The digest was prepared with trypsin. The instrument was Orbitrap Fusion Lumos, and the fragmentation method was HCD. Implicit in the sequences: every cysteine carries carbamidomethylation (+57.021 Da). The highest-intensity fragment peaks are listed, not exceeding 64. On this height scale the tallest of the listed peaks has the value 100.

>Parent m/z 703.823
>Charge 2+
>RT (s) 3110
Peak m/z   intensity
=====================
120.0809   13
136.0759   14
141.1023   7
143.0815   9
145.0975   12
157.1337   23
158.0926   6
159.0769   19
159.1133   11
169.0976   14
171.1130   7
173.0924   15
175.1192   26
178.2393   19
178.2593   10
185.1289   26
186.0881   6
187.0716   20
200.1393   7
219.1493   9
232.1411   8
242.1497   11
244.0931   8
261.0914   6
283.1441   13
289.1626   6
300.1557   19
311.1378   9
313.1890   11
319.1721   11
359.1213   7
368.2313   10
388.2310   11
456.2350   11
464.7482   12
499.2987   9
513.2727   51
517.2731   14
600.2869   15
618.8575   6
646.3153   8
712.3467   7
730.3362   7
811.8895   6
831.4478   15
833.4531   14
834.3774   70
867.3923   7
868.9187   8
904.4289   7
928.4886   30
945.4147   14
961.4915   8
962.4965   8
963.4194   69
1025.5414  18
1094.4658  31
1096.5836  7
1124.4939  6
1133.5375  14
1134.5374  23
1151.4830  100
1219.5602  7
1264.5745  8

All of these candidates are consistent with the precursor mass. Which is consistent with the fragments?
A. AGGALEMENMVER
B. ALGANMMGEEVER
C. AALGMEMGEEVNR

AALGMEMGEEVNR (C). Compare the matched b and y ions: 2 for A, 5 for B and 12 for C.

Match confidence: almost certain
Identified fragments:
143.08  b2
158.09  y1-NH3
175.12  y1
242.15  int(ALG)
289.16  y2
313.19  b4
388.23  y3
517.27  y4
646.32  y5
834.38  y7
945.41  y8-H2O
963.42  y8
1094.47  y9
1151.48  y10
1264.57  y11